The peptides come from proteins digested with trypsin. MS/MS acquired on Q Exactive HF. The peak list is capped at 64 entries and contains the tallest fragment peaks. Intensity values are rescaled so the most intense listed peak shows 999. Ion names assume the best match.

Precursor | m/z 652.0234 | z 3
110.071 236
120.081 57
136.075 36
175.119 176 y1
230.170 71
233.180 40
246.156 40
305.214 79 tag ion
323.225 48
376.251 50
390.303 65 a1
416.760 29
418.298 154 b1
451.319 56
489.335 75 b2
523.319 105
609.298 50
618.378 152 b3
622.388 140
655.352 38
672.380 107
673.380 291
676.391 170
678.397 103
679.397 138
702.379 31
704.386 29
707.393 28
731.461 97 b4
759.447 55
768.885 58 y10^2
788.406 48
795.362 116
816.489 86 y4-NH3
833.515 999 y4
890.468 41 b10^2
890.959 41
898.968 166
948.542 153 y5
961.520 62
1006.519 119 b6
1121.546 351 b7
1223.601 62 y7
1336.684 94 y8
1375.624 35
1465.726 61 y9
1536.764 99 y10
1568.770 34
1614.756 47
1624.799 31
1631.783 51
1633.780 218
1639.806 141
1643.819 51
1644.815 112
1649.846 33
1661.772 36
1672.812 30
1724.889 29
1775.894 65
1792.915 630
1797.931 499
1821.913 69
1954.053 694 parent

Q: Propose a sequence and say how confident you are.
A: (+304.21)-IAELC(+57.02)DDPK(+304.21)ER
Match probability: 99%

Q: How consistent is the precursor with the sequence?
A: Theory gives m/z 652.0235; the error is then -0.1 ppm.